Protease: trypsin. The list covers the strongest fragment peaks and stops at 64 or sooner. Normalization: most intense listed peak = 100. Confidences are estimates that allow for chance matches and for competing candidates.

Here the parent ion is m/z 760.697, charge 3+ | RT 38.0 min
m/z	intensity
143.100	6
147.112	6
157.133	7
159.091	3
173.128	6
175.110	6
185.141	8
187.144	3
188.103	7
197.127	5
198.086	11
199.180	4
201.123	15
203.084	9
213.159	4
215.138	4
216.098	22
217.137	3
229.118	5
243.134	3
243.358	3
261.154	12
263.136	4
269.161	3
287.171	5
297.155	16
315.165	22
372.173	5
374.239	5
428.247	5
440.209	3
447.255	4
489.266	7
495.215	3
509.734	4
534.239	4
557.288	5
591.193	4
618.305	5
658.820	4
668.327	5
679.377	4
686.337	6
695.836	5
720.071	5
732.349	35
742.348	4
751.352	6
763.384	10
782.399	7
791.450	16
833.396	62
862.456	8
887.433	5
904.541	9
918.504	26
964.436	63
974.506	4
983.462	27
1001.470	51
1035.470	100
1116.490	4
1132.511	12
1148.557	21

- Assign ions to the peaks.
  147.112 (y1), 261.154 (y2), 374.239 (y3), 489.266 (y4), 618.305 (y5), 732.349 (y6), 833.396 (y7), 964.436 (y8), 1035.470 (y9), 1148.557 (y10), 983.462 (y17++), 216.098 (b2), 315.165 (b3), 428.247 (b4), 557.288 (b5), 686.337 (b6), 1001.470 (b9), 1132.511 (b10), 509.734 (y9-NH3++), 198.086 (b2-H2O), 297.155 (b3-H2O), 668.327 (b6-H2O), 782.399 (b7-NH3), 188.103 (a2), 287.171 (a3), 173.128 (TV-CO internal), 201.123 (TV internal), 203.084 (AM internal), 213.159 (VL internal), 215.138 (LE-CO internal), 229.118 (DL internal), 243.134 (LE internal), 372.173 (LEE internal)

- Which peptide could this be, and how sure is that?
  1) NTVLEELSDMIAMTNEDLNK | 99%

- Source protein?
  Factor of DNA methylation 1 (FDM1, Q9S9P3), residues 253 to 272; it is shared, with other genes numbering 1.

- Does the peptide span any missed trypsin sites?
  None were missed.

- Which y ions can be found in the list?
  y1, y2, y3, y4, y5, y6, y7, y8, y9, y10 and y17.